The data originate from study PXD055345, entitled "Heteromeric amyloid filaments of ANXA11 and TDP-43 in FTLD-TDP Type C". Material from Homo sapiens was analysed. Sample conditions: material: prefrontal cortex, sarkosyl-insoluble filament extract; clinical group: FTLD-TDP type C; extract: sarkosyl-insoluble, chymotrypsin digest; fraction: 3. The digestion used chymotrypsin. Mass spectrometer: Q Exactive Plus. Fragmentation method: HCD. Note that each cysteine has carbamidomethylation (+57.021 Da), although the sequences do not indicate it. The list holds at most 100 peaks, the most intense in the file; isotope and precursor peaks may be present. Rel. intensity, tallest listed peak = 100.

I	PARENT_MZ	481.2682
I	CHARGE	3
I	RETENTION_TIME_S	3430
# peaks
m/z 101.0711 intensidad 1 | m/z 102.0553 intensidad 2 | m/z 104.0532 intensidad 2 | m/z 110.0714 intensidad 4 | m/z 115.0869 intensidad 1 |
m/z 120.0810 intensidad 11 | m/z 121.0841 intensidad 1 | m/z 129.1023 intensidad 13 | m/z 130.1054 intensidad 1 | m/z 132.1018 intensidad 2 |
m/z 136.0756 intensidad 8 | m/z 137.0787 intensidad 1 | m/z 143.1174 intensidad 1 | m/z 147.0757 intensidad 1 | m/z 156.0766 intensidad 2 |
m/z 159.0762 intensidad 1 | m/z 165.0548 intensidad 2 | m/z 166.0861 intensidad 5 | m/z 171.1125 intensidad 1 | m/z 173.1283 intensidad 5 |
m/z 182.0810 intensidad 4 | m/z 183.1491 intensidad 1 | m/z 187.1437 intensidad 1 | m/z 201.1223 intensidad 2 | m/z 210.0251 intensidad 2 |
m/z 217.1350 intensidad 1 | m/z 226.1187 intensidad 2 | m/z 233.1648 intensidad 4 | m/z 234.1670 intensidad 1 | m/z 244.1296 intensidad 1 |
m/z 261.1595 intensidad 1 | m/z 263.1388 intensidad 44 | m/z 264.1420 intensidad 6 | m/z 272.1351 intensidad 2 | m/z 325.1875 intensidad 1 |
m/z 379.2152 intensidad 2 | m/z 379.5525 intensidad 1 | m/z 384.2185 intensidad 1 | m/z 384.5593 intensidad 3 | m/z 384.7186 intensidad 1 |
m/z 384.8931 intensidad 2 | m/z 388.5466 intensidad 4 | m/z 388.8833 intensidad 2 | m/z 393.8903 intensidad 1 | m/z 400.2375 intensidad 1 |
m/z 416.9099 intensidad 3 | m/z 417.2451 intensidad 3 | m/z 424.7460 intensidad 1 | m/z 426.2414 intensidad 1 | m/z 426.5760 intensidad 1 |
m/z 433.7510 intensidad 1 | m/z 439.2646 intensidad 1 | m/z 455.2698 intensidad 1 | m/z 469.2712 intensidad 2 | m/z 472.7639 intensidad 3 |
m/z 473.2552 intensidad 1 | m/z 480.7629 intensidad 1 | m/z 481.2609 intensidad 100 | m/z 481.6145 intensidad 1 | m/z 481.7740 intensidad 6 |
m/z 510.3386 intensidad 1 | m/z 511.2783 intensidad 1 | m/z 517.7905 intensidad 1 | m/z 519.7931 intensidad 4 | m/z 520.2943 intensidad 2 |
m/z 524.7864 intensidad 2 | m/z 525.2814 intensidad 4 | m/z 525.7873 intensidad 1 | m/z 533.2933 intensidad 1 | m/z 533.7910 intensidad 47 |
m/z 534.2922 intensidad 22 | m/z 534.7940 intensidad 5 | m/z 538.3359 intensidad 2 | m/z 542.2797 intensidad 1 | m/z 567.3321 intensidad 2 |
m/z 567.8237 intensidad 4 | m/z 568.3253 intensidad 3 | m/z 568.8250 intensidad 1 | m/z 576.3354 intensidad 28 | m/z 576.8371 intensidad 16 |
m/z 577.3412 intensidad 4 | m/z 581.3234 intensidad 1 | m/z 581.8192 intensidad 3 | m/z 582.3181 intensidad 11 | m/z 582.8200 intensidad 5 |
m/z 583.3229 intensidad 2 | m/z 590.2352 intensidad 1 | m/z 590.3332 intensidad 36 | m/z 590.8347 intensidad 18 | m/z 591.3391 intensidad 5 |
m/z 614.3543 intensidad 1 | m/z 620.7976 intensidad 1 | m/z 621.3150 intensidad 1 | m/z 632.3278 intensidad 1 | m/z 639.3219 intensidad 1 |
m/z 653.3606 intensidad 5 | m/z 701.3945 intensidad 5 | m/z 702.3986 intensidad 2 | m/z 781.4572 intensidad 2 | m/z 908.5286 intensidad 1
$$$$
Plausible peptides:
* RDRNPKVAEIPF	firm
Calculated mass: 1440.7837 Da | Mass error: -0.7 ppm | Backbone bonds with an ion: 8 of 11 | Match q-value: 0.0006 | Protein match: Sodium/potassium-transporting ATPase subunit alpha-2 (ATP1A2, P50993) | Residues: 469-480 | Species: Homo sapiens | Observed mass: 1440.783 Da | Cleavage: one end was not made by the enzyme | Order taken from the database: R1-D2, R3-N4, P5-K6
Peak annotations: 166.0861 -> y1, 263.1388 -> y2, 272.1351 -> b2, 542.2797 -> b4, 384.2185 -> b6++, 433.7510 -> b7++, 469.2712 -> b8++, 533.7910 -> b9++, 590.3332 -> b10++, 621.3150 -> b5-H2O, 424.7460 -> b7-H2O++, 524.7864 -> b9-H2O++, 525.2814 -> b9-NH3++, 581.3234 -> b10-H2O++, 581.8192 -> b10-NH3++, 400.2375 -> a3, 143.1174 -> internal-VA-CO, 171.1125 -> internal-VA, 439.2646 -> internal-NPKV, 102.0553 -> immonium E, 120.0810 -> immonium F, 121.0841 -> immonium F 13C, 264.1420 -> y2 13C, 384.7186 -> b6++ 13C, 525.7873 -> b9-NH3++ 13C, 534.2922 -> b9++ 13C, 534.7940 -> b9++ 13C2, 590.8347 -> b10++ 13C, 591.3391 -> b10++ 13C2